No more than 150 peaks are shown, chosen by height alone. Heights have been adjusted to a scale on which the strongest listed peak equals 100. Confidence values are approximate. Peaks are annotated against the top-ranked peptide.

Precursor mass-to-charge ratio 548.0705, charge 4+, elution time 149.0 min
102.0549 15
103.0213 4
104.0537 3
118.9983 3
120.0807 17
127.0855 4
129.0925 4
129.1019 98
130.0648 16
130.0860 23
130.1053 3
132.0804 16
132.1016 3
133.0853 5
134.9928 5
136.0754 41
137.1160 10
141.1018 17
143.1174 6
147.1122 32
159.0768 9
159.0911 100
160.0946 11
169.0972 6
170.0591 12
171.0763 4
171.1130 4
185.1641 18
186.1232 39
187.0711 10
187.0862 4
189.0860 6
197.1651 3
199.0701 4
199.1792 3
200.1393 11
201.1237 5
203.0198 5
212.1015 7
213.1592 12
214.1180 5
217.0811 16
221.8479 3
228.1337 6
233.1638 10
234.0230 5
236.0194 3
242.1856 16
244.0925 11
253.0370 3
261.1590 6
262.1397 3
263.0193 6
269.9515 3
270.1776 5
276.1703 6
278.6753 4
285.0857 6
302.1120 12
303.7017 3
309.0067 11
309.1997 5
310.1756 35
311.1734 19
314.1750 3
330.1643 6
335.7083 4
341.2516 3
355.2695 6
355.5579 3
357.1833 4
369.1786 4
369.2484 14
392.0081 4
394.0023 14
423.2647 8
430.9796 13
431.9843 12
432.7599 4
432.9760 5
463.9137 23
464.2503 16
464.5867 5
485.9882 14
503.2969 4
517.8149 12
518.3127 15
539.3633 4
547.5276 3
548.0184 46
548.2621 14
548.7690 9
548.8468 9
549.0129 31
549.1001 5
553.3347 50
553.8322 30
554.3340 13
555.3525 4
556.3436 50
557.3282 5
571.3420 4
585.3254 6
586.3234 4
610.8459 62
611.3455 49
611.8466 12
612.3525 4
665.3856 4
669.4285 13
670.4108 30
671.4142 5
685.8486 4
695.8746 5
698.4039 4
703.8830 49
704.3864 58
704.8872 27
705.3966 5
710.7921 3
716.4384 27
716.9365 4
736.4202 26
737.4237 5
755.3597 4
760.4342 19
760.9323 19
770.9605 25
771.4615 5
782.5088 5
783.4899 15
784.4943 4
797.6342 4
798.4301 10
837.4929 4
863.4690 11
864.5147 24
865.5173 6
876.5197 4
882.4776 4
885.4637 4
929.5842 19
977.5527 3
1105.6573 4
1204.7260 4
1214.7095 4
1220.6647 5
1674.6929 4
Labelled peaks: immonium E 102.0549, y_1-H2O 129.1019, y_1-NH3 130.0860, y_1-H2O 13C 130.1053, immonium Y 136.0754, y_1 147.1122, immonium W 159.0911, immonium W 13C 160.0946, b_2 242.1856, DAG internal 244.0925, y_2 310.1756, SEL internal 330.1643, b_6^2+ 335.7083, KLV internal 341.2516, b_3 355.2695, y_7^2+ 432.7599, y_9^2+ 517.8149, y_9^2+ 13C 518.3127, y_10^2+ 553.3347, y_10^2+ 13C 553.8322, y_10^2+ 13C2 554.3340, y_11^2+ 610.8459, y_11^2+ 13C 611.3455, y_11^2+ 13C2 611.8466, y_11^2+ 13C3 612.3525, y_5 665.3856, b_6 670.4108, b_6 13C 671.4142, y_12^2+ 703.8830, y_12^2+ 13C 704.3864, y_12^2+ 13C2 704.8872, y_6 736.4202, y_6 13C 737.4237, y_13^2+ 760.4342, y_13^2+ 13C 760.9323, b_7 783.4899, b_7 13C 784.4943, y_7 864.5147, y_7 13C 865.5173, y_10 1105.6573
Likeliest peptide: LKLVSELWDAGIKAELLYK
Chance of being right: 0.99
Modified residues: none; Precursor error: +1.0 ppm; Explained intensity: 50%; Protein: Histidine--tRNA ligase, cytoplasmic (HARS1, P12081); Position in protein: 425-443; Precursor neutral mass: 2188.253 Da

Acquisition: Organism of origin: Homo sapiens. Recorded for this sample: material: UPS1 protein standard spike-in; dose: 100 fmol UPS1; method: Q Exactive shotgun LC-MS/MS. enzyme=trypsin. Precursor fragmentation: HCD.